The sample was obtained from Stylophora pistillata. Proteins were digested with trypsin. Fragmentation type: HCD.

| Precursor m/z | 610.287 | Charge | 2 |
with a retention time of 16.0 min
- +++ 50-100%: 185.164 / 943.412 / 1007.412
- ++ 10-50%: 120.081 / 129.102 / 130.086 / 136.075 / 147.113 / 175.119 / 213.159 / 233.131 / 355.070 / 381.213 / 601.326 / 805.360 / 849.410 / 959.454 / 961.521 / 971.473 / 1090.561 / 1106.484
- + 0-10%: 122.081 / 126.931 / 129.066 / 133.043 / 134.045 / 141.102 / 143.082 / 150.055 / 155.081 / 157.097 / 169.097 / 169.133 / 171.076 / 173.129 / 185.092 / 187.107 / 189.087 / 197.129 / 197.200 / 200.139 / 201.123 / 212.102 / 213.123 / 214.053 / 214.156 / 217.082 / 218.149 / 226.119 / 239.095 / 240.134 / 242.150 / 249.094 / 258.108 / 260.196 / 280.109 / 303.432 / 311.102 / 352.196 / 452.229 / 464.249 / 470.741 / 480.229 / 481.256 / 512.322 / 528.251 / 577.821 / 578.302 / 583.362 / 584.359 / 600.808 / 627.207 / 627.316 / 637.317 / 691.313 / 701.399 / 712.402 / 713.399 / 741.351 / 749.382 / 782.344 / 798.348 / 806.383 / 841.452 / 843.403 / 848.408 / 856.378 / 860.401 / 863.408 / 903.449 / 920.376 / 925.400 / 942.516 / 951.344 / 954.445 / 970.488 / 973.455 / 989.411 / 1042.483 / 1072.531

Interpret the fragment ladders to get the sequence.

The precursor, m/z 610.287 with charge state 2+, has neutral mass 1218.559 Da.

y series read C-terminus first; origin at water plus a proton (19.018):
y1 147.113: +128.095 = K
y2 218.149: +71.036 = A
y3 381.213: +163.064 = Y
y4 528.251: +147.038 = M(+15.99)
y5 691.313: +163.062 = Y
y6 805.360: +114.047 = N
y7 920.376: +115.016 = D
y8 1007.412: +87.036 = S
y9 1106.484: +99.072 = V
Last y ion to MH+: 113.08 = L/I

The match is IVSDNYM[Oxidation]YAK (calculated mass 1218.559 Da). Telling L from I takes more than these masses.

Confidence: high
Identified fragments:
| m/z | ion |
|---|---|
| 129.102 | y1-H2O |
| 130.086 | y1-NH3 |
| 136.075 | imm Y |
| 147.113 | y1 |
| 185.164 | a2 |
| 200.139 | y2-H2O |
| 201.123 | y2-NH3 |
| 213.159 | b2 |
| 218.149 | y2 |
| 381.213 | y3 |
| 464.249 | y4-CH4SO |
| 528.251 | y4 |
| 627.316 | y5-CH4SO |
| 691.313 | y5 |
| 741.351 | y6-CH4SO |
| 805.360 | y6 |
| 856.378 | y7-CH4SO |
| 920.376 | y7 |
| 943.412 | y8-CH4SO |
| 989.411 | y8-H2O |
| 1007.412 | y8 |
| 1042.483 | y9-CH4SO |
| 1106.484 | y9 |